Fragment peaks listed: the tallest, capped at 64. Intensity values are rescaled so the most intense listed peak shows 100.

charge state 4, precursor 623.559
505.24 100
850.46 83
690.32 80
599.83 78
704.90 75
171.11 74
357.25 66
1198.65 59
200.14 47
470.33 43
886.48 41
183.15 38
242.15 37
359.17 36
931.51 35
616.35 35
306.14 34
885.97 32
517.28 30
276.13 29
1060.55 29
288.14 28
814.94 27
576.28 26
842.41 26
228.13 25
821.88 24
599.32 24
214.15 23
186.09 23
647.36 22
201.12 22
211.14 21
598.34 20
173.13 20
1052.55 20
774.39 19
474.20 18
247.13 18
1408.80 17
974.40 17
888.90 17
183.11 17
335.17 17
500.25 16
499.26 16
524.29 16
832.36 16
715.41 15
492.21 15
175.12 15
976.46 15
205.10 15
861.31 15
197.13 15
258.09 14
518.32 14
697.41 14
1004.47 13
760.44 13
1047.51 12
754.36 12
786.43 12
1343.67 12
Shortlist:
1. QIFQVVLNNDKNC(+57.02)DINAPC(+57.02)TK [0.90]
PTMs: carbamidomethylation on C13 and carbamidomethylation on C19; Calculated monoisotopic mass: 2490.1995 Da; Share of listed intensity explained: 25%; Taxon: Nematostella vectensis; Observed mass: 2490.207 Da; Order taken from the database: Q1-I2, F3-Q4, N8-I15, P18-K21
Annotated peaks: a2 at 214.15 | b2 at 242.15 | b4-H2O at 499.26 | b4-NH3 at 500.25 | y4 at 505.24 | b4 at 517.28 | y5 at 576.28 | b5-H2O at 598.34 | b5-NH3 at 599.32 | b5 at 616.35 | y6 at 690.32 | b6-H2O at 697.41 | b6 at 715.41 | y14(2+) at 832.36 | y15(2+) at 888.90

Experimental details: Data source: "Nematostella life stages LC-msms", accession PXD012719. Species: Nematostella vectensis. Peptides were generated by digestion with trypsin. MS instrument: Q Exactive | fragmentation: HCD.